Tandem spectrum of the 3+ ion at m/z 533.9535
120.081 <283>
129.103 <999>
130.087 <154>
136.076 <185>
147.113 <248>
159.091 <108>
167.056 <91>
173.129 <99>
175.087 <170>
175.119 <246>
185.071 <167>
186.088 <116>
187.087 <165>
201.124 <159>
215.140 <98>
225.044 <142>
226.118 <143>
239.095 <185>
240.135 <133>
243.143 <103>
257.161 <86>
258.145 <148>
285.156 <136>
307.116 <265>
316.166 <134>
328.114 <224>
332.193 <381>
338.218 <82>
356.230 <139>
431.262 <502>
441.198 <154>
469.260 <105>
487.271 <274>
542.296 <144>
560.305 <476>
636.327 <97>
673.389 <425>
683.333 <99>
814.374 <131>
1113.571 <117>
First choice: MNKLPDDIIEVGQK
P(correct): 99%
PTMs: none
Formula: C69H118N18O23S
Calculated monoisotopic mass: 1598.8338 Da
Error: +3.0 ppm
Explained intensity: 60%
Bonds covered: 7 of 13
Protein match: LysM domain-containing protein (NITMOv2_2298, A0A0K2GCW8)
Position in protein: 199-212
Species: Nitrospira moscoviensis
Order not fixed by the main ion series: M1-L4, P5-D7, G12-Q13
Matched peaks: 147.113 [y1], 332.193 [y3], 431.262 [y4], 560.305 [y5], 673.389 [y6], 1113.571 [y10], 487.271 [b4], 814.374 [b7], 129.103 [y1-H2O], 130.087 [y1-NH3], 257.161 [y2-H2O], 258.145 [y2-NH3], 542.296 [y5-H2O], 469.260 [b4-H2O], 285.156 [internal VGQ], 328.114 [internal PDD], 356.230 [internal NKL], 441.198 [internal LPDD]

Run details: Organism(s): Nitrospira moscoviensis. Soluble proteins: bead/sonication lysis, TCA precipitation, urea, DTT/IAM, trypsin, high pH RP fractionation (8 fractions). Membranes: French press, ultracentrifugation, DDM solubilisation, LysC/trypsin/chymotrypsin digests, Oasis HLB. Nano-LC DDA on Q Exactive Plus, duplicate injections. Sample conditions: strain: M-1; genome: NZ_CP011801.1; material: cells; medium: NOB mineral salts medium with nitrite; setting: membrane bioreactor, steady state; extract: membrane protein fraction (DDM solubilised). Digestion protease: trypsin.